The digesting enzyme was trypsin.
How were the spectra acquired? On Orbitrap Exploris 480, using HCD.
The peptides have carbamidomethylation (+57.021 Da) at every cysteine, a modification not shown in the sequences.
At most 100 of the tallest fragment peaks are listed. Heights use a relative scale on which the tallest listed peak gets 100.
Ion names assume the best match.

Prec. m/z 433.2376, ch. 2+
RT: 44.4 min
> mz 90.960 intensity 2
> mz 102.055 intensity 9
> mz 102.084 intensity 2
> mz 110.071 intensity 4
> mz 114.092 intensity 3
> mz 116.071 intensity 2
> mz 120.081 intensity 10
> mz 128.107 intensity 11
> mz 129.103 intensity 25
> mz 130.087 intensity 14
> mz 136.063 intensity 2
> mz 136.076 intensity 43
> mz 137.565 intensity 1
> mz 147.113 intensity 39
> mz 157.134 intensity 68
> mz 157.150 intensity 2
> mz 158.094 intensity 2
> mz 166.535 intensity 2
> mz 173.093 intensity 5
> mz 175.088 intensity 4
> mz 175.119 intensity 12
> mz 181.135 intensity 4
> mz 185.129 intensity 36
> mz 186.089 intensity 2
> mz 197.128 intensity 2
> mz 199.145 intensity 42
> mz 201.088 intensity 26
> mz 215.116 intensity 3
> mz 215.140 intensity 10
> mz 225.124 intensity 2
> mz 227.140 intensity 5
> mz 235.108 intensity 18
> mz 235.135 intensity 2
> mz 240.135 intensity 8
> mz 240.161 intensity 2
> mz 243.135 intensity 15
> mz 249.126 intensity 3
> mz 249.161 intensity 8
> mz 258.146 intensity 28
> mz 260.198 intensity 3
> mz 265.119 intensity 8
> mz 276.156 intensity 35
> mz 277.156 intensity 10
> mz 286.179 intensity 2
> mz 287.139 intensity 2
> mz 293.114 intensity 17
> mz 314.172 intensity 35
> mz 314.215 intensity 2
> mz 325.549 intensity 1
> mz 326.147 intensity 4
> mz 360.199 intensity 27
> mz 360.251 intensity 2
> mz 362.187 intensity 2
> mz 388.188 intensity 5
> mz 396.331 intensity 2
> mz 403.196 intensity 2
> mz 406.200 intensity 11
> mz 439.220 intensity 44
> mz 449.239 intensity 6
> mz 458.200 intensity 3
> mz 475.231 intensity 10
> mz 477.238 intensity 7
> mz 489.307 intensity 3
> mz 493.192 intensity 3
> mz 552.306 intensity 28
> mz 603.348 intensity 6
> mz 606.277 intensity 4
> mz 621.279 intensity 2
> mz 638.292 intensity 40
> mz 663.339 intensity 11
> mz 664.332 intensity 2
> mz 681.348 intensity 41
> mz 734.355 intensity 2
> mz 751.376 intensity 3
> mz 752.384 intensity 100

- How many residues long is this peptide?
  A total of 7 residues.

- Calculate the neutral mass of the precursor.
  Result 864.461 Da; calc: (m/z − 1.00728) × 2.

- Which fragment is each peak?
  147.113 y1 +K; 276.156 y2 +E; 439.220 y3 +Y; 552.306 y4 +L; 681.348 y5 +E; 752.384 y6 +A; 185.129 b2 +IA; 314.172 b3 +E; 129.103 y1-H2O; 130.087 y1-NH3; 258.146 y2-H2O; 663.339 y5-H2O; 157.134 a2; 286.179 a3; 173.093 int. AE-CO; 201.088 int. AE; 215.140 int. EL-CO; 225.124 int. EL-H2O; 243.135 int. EL; 249.161 int. LY-CO; 265.119 int. YE-CO; 277.156 int. LY; 293.114 int. YE; 388.188 int. ELY-H2O; 406.200 int. ELY; 477.238 int. AELY; 102.055 imm(E); 136.076 imm(Y)

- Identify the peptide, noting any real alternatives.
    IAELYEK, probability 0.99

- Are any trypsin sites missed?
  It has none.

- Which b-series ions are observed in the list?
  b2 and b3.

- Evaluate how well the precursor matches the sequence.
  Error +1.6 ppm vs. calculated m/z 433.2369.